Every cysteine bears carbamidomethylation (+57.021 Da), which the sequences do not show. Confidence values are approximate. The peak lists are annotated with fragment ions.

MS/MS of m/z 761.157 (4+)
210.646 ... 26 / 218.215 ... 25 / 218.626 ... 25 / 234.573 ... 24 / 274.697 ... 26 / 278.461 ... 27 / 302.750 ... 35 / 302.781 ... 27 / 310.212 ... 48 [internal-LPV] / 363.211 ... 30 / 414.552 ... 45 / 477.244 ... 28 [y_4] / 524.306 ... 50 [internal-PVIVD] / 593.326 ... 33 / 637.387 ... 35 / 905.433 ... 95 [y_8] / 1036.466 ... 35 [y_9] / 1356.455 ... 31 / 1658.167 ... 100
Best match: LAFLNVQAAQEALPVIVDIMGEELGWSK
How sure: 60%
Precursor neutral mass: 3040.599 Da

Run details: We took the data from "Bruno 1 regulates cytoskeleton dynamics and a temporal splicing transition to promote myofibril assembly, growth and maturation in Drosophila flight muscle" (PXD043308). The sample derives from Drosophila melanogaster. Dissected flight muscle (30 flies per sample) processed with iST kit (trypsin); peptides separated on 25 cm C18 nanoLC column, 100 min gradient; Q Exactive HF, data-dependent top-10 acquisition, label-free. Conditions of this sample: material: flight muscle. Proteolytic enzyme: trypsin. For these measurements the instrument was Q Exactive HF and fragmentation was done by HCD.